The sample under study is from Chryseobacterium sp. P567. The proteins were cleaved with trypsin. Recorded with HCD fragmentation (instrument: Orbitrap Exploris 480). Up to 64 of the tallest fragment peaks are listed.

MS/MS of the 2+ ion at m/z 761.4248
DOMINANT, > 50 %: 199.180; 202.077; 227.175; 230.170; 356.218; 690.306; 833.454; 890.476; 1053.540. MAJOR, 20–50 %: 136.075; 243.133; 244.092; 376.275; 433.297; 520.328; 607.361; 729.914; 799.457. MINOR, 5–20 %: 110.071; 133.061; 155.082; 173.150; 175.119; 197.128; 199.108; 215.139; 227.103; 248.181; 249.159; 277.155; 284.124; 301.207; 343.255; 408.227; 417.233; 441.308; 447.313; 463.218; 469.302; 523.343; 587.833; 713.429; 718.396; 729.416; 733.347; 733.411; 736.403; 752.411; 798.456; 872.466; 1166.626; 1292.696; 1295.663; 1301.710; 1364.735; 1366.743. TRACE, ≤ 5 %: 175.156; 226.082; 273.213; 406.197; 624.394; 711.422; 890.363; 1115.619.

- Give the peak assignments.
  376.275 y1; 433.297 y2; 520.328 y3; 607.361 y4; 736.403 y5; 833.454 y6; 417.233 y6++; 890.476 y7; 1053.540 y8; 1166.626 y9; 1295.663 y10; 227.175 b2; 356.218 b3; 469.302 b4; 718.396 y5-H2O; 408.227 y6-H2O++; 872.466 y7-H2O; 199.180 a2; 441.308 a4; 752.411 parent-H2O++; 155.082 int(GP); 199.108 int(PE-CO); 215.139 int(IE-CO); 227.103 int(PE); 243.133 int(IE); 249.159 int(IY-CO); 277.155 int(IY); 284.124 int(GPE); 406.197 int(EIY); 463.218 int(EIYG); 136.075 imm. Y; 230.170 cleaved tag

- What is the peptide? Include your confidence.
  IIEIYGPESSGK(tmt)
Match probability: 99%
Runners-up: n/a

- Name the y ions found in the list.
  y1, y2, y3, y4, y5, y6, y7, y8, y9 and y10.